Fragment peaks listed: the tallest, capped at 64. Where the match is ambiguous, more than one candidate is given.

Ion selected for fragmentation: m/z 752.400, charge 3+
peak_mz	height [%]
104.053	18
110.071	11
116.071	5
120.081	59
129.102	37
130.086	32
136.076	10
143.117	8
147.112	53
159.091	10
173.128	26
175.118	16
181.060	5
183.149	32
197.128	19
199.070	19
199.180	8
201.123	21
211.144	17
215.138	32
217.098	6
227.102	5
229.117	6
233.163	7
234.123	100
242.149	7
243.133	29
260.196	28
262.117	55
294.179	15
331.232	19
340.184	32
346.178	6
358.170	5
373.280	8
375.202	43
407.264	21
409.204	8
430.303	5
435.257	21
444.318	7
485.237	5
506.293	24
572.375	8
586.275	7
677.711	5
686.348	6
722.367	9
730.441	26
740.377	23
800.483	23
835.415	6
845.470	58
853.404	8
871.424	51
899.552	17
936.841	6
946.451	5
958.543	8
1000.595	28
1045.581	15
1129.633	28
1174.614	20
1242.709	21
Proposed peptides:
* EPLLATDMPIESLDSAQALIK | 99%
Cleavages seen: 14 of 20
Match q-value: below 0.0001
Protein match: SH3 domain-containing protein (TRIADDRAFT_59818, B3S6I6)
Observed mass: 2254.178 Da
Fragment assignments: [(104.053, "imm M"), (129.102, "y1-H2O"), (130.086, "y1-NH3"), (147.112, "y1"), (227.102, "b2"), (260.196, "y2"), (340.184, "b3"), (358.170, "internal SAQA"), (373.280, "y3"), (435.257, "b4-H2O"), (444.318, "y4"), (506.293, "b5-H2O"), (572.375, "y5"), (722.367, "b7-H2O"), (730.441, "y7"), (740.377, "b7"), (845.470, "y8"), (853.404, "b8-H2O"), (871.424, "b8"), (958.543, "y9"), (1045.581, "y10"), (1174.614, "y11")]

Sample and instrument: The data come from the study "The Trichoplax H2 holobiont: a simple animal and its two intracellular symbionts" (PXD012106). The sample comes from Trichoplax sp. H2. Recorded for this sample: material: whole animals. The protease here was trypsin. The instrument was Q Exactive, and the fragmentation method was HCD.